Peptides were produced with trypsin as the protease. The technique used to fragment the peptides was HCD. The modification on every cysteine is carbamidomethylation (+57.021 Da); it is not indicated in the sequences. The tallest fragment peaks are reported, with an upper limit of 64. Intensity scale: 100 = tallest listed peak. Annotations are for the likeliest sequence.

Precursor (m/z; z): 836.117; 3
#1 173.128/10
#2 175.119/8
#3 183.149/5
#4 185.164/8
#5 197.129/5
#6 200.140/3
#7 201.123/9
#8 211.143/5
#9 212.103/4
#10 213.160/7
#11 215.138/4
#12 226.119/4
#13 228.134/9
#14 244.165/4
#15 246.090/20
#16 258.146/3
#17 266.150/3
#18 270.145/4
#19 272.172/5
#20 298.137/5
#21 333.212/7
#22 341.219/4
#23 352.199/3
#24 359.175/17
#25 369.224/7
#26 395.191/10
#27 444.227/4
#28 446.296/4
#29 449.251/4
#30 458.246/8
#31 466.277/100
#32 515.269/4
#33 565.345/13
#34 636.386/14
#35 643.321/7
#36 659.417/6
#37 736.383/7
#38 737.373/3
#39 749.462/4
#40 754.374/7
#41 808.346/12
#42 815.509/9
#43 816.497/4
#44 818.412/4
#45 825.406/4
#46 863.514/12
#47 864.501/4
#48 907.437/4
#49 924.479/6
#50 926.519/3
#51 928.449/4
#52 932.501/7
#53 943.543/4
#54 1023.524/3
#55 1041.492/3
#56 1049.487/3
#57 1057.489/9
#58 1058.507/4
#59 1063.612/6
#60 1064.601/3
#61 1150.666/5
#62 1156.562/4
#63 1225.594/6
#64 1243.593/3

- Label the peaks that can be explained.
  y1 +R = 175.119 | y2 +P = 272.172 | y3 +P = 369.224 | y4 +P = 466.277 | y5 +V = 565.345 | y6 +A = 636.386 | y7 +L = 749.462 | y8 +N = 863.514 | y10 +SL = 1063.612 | y11 +S = 1150.666 | y18^2 = 932.501 | b2 +LV = 213.160 | b4 +AC = 444.227 | b5 +A = 515.269 | b6 +Q = 643.321 | b9 +N(deam)GL = 928.449 | b10 +E = 1057.489 | b11 +V = 1156.562 | b12 +S = 1243.593 | y3-17 = 352.199 | y4-17 = 449.251 | b12-18 = 1225.594 | a2 = 185.164 | SL-28 internal = 173.128 | VP internal = 197.129 | LN-28 internal = 200.140 | SL internal = 201.123 | LN internal = 228.134 | LNL internal = 341.219

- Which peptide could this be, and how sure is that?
  * LVACAQN(deam)GLEVSLSSLNLAVPPPR, 98%

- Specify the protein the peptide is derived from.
  Epidermal growth factor receptor substrate 15 (EPS15, P42566), residues 79 to 102.

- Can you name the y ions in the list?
  y1, y2, y3, y4, y5, y6, y7, y8, y10, y11 and y18.

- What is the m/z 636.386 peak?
  The peak at m/z 636.386 belongs to y6, i.e. the last 6 residues (AVPPPR), charge 1+.

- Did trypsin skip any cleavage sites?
  No, none.